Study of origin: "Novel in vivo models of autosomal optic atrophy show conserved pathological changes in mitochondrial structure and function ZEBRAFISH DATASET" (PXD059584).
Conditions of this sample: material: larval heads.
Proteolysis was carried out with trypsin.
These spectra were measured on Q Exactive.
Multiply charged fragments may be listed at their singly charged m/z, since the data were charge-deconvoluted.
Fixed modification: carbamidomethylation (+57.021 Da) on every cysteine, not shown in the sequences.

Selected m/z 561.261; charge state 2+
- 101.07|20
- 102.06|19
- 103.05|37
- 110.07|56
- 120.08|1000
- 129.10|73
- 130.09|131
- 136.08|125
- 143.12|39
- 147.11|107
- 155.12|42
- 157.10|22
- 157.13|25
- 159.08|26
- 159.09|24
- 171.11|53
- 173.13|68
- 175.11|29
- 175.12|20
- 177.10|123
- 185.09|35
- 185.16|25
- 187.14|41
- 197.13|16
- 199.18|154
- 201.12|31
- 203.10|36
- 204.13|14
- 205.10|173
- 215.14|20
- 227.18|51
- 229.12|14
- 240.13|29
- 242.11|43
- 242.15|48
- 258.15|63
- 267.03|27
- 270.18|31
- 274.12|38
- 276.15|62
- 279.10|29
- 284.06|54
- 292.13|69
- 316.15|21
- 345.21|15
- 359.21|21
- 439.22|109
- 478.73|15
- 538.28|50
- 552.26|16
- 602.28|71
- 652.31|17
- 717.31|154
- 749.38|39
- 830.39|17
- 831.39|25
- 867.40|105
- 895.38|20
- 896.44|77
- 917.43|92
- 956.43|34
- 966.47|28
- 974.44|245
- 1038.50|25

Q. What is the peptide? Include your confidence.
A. FGSIDYYEK [0.99]

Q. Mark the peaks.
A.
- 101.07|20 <unknown>
- 102.06|19 <E immonium>
- 103.05|37 <unknown>
- 110.07|56 <unknown>
- 120.08|1000 <F immonium>
- 129.10|73 <y1-H2O>
- 130.09|131 <y1-NH3>
- 136.08|125 <Y immonium>
- 143.12|39 <unknown>
- 147.11|107 <y1>
- 155.12|42 <unknown>
- 157.10|22 <unknown>
- 157.13|25 <unknown>
- 159.08|26 <unknown>
- 159.09|24 <unknown>
- 171.11|53 <unknown>
- 173.13|68 <internal SI-CO>
- 175.11|29 <unknown>
- 175.12|20 <unknown>
- 177.10|123 <a2>
- 185.09|35 <unknown>
- 185.16|25 <unknown>
- 187.14|41 <unknown>
- 197.13|16 <unknown>
- 199.18|154 <unknown>
- 201.12|31 <internal SI>
- 203.10|36 <unknown>
- 204.13|14 <unknown>
- 205.10|173 <b2>
- 215.14|20 <unknown>
- 227.18|51 <unknown>
- 229.12|14 <internal ID>
- 240.13|29 <unknown>
- 242.11|43 <unknown>
- 242.15|48 <unknown>
- 258.15|63 <y2-H2O>
- 267.03|27 <unknown>
- 270.18|31 <unknown>
- 274.12|38 <b3-H2O>
- 276.15|62 <y2>
- 279.10|29 <internal DY>
- 284.06|54 <unknown>
- 292.13|69 <b3>
- 316.15|21 <internal SID>
- 345.21|15 <unknown>
- 359.21|21 <unknown>
- 439.22|109 <y3>
- 478.73|15 <y8-H2O++>
- 538.28|50 <unknown>
- 552.26|16 <p-H2O++>
- 602.28|71 <y4>
- 652.31|17 <unknown>
- 717.31|154 <y5>
- 749.38|39 <unknown>
- 830.39|17 <y6>
- 831.39|25 <unknown>
- 867.40|105 <unknown>
- 895.38|20 <unknown>
- 896.44|77 <unknown>
- 917.43|92 <y7>
- 956.43|34 <y8-H2O>
- 966.47|28 <unknown>
- 974.44|245 <y8>
- 1038.50|25 <unknown>

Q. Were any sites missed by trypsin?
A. None.

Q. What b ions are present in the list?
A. b2 and b3.